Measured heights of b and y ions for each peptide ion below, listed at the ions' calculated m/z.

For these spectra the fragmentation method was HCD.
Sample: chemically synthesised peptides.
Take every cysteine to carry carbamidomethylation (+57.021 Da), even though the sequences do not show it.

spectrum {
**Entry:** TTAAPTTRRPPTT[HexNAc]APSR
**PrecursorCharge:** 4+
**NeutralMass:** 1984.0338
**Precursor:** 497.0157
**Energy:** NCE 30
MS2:
#1 203.103 Th / 6 = b2
#2 527.294 Th / 18 = b10^2
#3 547.629 Th / 7 = y13^3
#4 571.308 Th / 16 = y14^3
#5 594.987 Th / 100 = y15^3
#6 628.669 Th / 33 = y16^3
}

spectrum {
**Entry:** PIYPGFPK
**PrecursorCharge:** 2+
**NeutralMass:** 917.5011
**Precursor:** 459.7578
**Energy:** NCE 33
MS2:
#1 147.113 Th / 18 = y1
#2 211.144 Th / 65 = b2
#3 244.166 Th / 100 = y2
#4 273.158 Th / 4 = y5^2
#5 374.207 Th / 13 = b3
#6 391.234 Th / 14 = y3
#7 448.255 Th / 11 = y4
#8 528.282 Th / 8 = b5
#9 545.308 Th / 93 = y5
#10 675.350 Th / 6 = b6
#11 708.372 Th / 67 = y6
#12 821.456 Th / 16 = y7
}

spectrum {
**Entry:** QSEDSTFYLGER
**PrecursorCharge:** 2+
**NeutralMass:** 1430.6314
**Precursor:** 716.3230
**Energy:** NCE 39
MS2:
#1 175.119 Th / 100 = y1
#2 216.098 Th / 10 = b2
#3 304.162 Th / 8 = y2
#4 345.140 Th / 3 = b3
#5 361.183 Th / 54 = y3
#6 474.267 Th / 54 = y4
#7 637.330 Th / 69 = y5
#8 784.399 Th / 64 = y6
#9 885.446 Th / 41 = y7
#10 972.479 Th / 65 = y8
#11 1087.505 Th / 36 = y9
#12 1216.548 Th / 22 = y10
#13 1303.580 Th / 18 = y11
}

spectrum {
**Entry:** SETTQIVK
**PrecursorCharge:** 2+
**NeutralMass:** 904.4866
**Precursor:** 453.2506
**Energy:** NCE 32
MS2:
#1 147.113 Th / 31 = y1
#2 217.082 Th / 54 = b2
#3 246.181 Th / 25 = y2
#4 318.130 Th / 4 = b3
#5 359.265 Th / 21 = y3
#6 487.324 Th / 11 = y4
#7 547.236 Th / 2 = b5
#8 588.372 Th / 30 = y5
#9 689.419 Th / 100 = y6
#10 818.462 Th / 6 = y7
}

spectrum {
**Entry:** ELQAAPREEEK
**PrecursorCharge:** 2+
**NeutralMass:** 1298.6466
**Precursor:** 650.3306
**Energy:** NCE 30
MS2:
#1 147.113 Th / 23 = y1
#2 243.134 Th / 9 = b2
#3 276.155 Th / 18 = y2
#4 371.193 Th / 23 = b3
#5 442.230 Th / 18 = b4
#6 513.267 Th / 18 = b5
#7 529.267 Th / 55 = y9^2
#8 585.809 Th / 27 = y10^2
#9 787.394 Th / 100 = y6
#10 858.432 Th / 68 = y7
#11 929.469 Th / 95 = y8
#12 1024.506 Th / 14 = b9
#13 1057.527 Th / 36 = y9
#14 1153.548 Th / 9 = b10
}

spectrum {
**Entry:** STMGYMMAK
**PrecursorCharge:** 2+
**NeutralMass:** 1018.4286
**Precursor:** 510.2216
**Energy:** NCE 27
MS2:
#1 147.113 Th / 15 = y1
#2 189.087 Th / 39 = b2
#3 218.150 Th / 7 = y2
#4 320.127 Th / 2 = b3
#5 349.190 Th / 9 = y3
#6 377.149 Th / 2 = b4
#7 416.182 Th / 14 = y7^2
#8 466.706 Th / 3 = y8^2
#9 480.231 Th / 10 = y4
#10 643.294 Th / 11 = y5
#11 700.316 Th / 91 = y6
#12 831.356 Th / 100 = y7
#13 932.404 Th / 3 = y8
}

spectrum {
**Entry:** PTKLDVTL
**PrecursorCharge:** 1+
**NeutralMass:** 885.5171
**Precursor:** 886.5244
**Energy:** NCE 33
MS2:
#1 199.108 Th / 26 = b2
#2 233.150 Th / 6 = y2
#3 327.203 Th / 74 = b3
#4 440.287 Th / 59 = b4
#5 555.314 Th / 93 = b5
#6 654.382 Th / 100 = b6
#7 688.424 Th / 21 = y6
#8 755.430 Th / 41 = b7
#9 789.472 Th / 8 = y7
}